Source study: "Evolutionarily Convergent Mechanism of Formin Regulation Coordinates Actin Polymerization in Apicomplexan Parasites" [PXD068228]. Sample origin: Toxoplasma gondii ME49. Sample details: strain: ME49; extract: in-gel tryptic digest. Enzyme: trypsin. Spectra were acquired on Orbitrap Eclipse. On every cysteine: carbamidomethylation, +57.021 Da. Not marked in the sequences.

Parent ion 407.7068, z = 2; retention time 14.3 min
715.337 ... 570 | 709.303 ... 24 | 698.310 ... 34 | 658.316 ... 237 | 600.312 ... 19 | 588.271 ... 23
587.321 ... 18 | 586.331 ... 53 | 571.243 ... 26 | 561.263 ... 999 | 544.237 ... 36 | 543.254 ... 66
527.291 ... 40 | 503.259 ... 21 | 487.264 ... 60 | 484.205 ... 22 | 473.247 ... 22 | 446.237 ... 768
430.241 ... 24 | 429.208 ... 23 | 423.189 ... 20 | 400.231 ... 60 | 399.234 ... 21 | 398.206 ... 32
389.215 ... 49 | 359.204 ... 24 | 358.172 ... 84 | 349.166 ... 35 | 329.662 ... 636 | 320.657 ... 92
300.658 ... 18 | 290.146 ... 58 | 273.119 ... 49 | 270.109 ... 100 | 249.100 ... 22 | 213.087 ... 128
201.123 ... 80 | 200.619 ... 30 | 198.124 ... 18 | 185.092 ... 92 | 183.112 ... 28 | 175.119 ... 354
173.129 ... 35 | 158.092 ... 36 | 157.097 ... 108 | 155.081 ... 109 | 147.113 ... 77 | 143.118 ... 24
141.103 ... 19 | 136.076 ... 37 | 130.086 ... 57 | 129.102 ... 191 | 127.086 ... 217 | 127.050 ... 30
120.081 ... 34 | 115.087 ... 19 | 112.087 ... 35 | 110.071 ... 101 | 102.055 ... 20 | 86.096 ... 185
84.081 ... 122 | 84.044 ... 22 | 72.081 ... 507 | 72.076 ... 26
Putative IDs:
  VGPDGVDR (0.99)
Monoisotopic mass: 813.3981 Da; Precursor mass error: +1.2 ppm; Cleavages seen: 7 of 7; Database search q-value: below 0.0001; From protein: PWI domain-containing protein (TGME49_270770, S8EYE3); Position in protein: 394-401; Stretches of unproven order: none
Ions assigned: immonium V at 72.081, immonium R-NH3 at 112.087, int. GP-CO at 127.086, a2+ at 129.102, int. GP at 155.081, b2+ at 157.097, y1-NH3+ at 158.092, y1+ at 175.119, int. PD-CO at 185.092, int. PD at 213.087, int. GPD at 270.109, y2-NH3+ at 273.119, y2+ at 290.146, y6-H2O++ at 320.657, y6++ at 329.662, y7-H2O++ at 349.166, y7++ at 358.172, y3+ at 389.215, y4-NH3+ at 429.208, y4+ at 446.237, int. PDGVD at 484.205, y5-H2O+ at 543.254, y5-NH3+ at 544.237, y5+ at 561.263, y6+ at 658.316, y7-NH3+ at 698.310, y7+ at 715.337